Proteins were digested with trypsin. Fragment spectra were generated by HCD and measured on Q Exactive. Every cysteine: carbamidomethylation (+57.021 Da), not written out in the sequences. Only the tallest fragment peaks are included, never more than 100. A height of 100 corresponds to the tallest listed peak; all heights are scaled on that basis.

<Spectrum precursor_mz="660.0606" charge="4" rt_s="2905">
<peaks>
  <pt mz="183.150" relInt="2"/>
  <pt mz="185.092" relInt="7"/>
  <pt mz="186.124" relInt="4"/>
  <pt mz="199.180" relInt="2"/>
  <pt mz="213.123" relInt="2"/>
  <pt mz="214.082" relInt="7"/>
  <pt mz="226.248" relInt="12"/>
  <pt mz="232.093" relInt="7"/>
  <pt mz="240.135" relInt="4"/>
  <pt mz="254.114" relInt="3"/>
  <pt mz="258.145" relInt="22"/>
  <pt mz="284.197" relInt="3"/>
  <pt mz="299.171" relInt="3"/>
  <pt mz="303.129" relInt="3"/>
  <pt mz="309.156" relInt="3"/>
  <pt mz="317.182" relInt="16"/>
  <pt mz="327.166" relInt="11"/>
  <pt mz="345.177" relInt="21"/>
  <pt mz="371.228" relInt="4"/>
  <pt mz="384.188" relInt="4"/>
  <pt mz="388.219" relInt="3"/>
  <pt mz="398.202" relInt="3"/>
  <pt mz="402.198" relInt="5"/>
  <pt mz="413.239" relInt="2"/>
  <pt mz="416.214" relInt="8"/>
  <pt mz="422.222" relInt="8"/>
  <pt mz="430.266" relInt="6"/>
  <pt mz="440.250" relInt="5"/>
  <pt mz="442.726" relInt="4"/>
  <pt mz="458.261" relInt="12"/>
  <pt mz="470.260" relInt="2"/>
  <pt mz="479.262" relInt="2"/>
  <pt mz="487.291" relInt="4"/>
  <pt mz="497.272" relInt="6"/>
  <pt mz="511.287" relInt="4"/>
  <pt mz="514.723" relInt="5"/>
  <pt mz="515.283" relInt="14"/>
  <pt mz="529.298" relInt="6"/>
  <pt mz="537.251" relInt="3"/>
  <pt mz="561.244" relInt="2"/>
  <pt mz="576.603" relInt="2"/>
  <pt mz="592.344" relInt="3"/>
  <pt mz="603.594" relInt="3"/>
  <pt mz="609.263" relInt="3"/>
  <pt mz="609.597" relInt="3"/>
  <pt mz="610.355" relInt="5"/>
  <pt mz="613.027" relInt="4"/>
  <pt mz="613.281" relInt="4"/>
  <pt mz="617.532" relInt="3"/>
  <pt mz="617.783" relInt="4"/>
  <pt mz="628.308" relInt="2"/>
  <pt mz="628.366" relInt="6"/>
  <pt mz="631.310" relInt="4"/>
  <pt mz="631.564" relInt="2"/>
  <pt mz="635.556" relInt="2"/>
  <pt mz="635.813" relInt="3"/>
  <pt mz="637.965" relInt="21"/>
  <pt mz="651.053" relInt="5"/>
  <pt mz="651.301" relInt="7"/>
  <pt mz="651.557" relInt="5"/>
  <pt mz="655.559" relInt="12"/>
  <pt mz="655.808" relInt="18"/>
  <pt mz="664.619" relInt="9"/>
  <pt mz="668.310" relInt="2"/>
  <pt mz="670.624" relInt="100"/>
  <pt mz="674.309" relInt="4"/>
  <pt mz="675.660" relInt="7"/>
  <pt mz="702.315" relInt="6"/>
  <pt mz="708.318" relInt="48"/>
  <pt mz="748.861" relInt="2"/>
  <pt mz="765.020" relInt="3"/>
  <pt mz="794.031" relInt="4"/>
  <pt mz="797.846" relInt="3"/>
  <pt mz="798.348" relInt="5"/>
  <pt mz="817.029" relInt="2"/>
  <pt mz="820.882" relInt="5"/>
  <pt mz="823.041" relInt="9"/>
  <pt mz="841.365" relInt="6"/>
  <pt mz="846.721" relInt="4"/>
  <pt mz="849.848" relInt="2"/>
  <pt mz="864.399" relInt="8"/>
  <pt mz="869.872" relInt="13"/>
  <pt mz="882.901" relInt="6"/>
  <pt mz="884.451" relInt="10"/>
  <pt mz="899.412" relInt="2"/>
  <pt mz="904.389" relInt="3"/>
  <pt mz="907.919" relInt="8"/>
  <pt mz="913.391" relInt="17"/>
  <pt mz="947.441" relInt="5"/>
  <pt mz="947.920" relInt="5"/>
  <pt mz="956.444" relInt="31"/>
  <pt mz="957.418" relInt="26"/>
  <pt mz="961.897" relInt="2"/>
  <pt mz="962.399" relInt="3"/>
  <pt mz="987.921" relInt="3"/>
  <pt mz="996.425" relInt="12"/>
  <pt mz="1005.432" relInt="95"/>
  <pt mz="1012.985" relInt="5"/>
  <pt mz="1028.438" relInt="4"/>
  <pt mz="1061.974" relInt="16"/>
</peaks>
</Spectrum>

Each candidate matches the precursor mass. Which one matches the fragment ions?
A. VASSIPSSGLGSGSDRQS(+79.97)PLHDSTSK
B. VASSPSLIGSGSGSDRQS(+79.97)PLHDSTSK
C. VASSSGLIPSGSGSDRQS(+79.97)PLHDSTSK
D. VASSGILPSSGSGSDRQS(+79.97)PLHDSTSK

VASSGILPSSGSGSDRQS(+79.97)PLHDSTSK, labeled D.

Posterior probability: 0.90
Alternative assignments: VASSGILPSSGSGS(+79.97)DRQSPLHDSTSK (0.10)
Annotation for the leading candidate: 185.092 (int PS), 214.082 (int SSG-H2O), 232.093 (int SSG), 240.135 (b3-H2O), 258.145 (b3), 284.197 (int GIL), 303.129 (int ASSG), 317.182 (y3-H2O), 327.166 (b4-H2O), 345.177 (b4), 371.228 (int SGIL), 384.188 (b5-H2O), 402.198 (b5), 422.222 (y4), 442.726 (y8++), 487.291 (a6), 497.272 (b6-H2O), 515.283 (b6), 537.251 (y5), 561.244 (y15+++), 609.263 (y17+++), 609.597 (y17+++ iso1), 610.355 (b7-H2O), 617.532 (y24++++), 617.783 (y24++++ iso1), 628.366 (b7), 655.559 (prec-H2O++++), 655.808 (prec-NH3++++), 668.310 (y11++), 670.624 (y19+++), 674.309 (y6), 708.318 (y20+++), 748.861 (y14-H3PO4++), 765.020 (y22+++), 794.031 (y23+++), 797.846 (y14++), 798.348 (y14++ iso1), 820.882 (y16-H3PO4++), 823.041 (y24+++), 841.365 (y15++), 846.721 (y25+++), 864.399 (y17-H3PO4++), 869.872 (y16++), 884.451 (y8), 904.389 (y17-H2O++), 907.919 (y18-H3PO4++), 913.391 (y17++), 956.444 (y19-H3PO4++), 996.425 (y19-H2O++), 1005.432 (y19++), 1012.985 (y20-H3PO4++), 1061.974 (y20++)